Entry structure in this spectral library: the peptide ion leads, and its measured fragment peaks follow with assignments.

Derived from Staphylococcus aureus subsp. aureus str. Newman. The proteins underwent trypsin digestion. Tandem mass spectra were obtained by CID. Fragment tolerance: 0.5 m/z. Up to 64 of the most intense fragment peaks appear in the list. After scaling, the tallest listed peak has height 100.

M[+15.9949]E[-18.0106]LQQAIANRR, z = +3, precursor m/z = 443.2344
    175.1 [7] y1
    186.1 [5]
    197.1 [5]
    203.0 [12]
    231.0 [17]
    250.4 [5]
    258.8 [9] y4++
    303.0 [4]
    314.8 [18] b5++
    315.8 [4]
    327.3 [3]
    350.1 [13] b6++
    351.0 [7]
    355.3 [4]
    357.3 [4]
    366.9 [4]
    372.1 [6] b3
    382.8 [8]
    392.3 [6]
    406.1 [8]
    406.9 [5]
    414.8 [24] y7++
    421.6 [5]
    425.2 [8]
    426.3 [9]
    427.7 [8]
    428.3 [10] y3-NH3
    429.3 [4]
    431.4 [6]
    433.6 [7]
    434.5 [8]
    437.3 [16] parent-H2O+++
    454.4 [6]
    470.2 [17]
    470.9 [6]
    478.9 [37] y8++
    499.2 [28] b9++ or y4-NH3
    500.2 [13]
    508.4 [5]
    514.5 [5]
    516.4 [12] y4
    517.5 [13]
    518.4 [4]
    522.0 [46]
    526.7 [6]
    535.5 [100] y9++
    563.4 [7]
    564.5 [7]
    571.5 [40]
    572.4 [4]
    577.4 [19] b10++
    581.4 [5]
    586.4 [45]
    600.1 [6]
    612.4 [11] y5-NH3
    613.6 [5]
    628.3 [12] b5
    629.4 [5]
    683.5 [6]
    688.4 [5]
    699.3 [18] b6
    700.4 [5]
    711.5 [4]
    812.5 [4] b7
Conf.: fairly high, 90%